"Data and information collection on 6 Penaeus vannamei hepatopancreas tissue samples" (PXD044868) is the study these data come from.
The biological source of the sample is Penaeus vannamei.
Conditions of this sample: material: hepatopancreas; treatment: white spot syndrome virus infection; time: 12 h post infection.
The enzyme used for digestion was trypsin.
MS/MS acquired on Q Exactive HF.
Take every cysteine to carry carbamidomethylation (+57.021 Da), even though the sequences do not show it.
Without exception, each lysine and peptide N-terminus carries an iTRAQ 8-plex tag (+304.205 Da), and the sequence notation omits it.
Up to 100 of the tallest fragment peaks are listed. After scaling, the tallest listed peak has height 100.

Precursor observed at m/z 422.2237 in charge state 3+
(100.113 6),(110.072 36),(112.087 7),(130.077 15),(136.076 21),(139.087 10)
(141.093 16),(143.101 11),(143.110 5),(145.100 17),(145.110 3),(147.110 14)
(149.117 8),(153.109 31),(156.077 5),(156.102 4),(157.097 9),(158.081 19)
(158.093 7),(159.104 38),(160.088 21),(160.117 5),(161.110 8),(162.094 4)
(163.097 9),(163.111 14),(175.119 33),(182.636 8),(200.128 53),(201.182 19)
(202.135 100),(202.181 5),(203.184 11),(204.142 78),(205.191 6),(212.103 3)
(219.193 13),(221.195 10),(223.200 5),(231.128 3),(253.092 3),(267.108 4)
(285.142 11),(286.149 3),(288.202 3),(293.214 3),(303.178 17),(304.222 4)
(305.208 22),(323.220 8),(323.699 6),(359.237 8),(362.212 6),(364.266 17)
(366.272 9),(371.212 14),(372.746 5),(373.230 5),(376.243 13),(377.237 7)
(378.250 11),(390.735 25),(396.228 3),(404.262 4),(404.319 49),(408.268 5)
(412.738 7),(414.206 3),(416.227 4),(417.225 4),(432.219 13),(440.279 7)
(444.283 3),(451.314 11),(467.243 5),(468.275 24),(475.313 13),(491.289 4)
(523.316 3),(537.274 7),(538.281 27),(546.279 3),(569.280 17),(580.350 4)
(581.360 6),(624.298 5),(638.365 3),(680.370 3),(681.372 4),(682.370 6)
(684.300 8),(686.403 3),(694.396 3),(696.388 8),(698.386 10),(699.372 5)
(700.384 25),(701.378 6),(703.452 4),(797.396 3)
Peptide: YLDHEQR - 99%
PTMs: only the fixed ones | Elemental formula: C48[13C]7H85N16[15N]O17 | Calculated monoisotopic mass: 1263.6515 Da | Error: -1.7 ppm | Explained intensity: 20% | Bond coverage: 6 of 6 | Protein's organism: Penaeus vannamei
Peaks accounted for: 110.072 Imm-H | 112.087 Imm-R-NH3 | 136.076 Imm-Y | 158.093 y1-NH3+ | 175.119 y1+ | 285.142 y4++ | 286.149 y2-NH3+ | 303.178 y2+ | 414.206 y3-H2O+ | 416.227 parent-H2O+++ | 417.225 b4++ | 432.219 y3+ | 440.279 a1+ | 468.275 b1+ | 537.274 b6-NH3++ | 569.280 y4+ | 581.360 b2+ | 684.300 y5+ | 696.388 b3+ | 797.396 y6+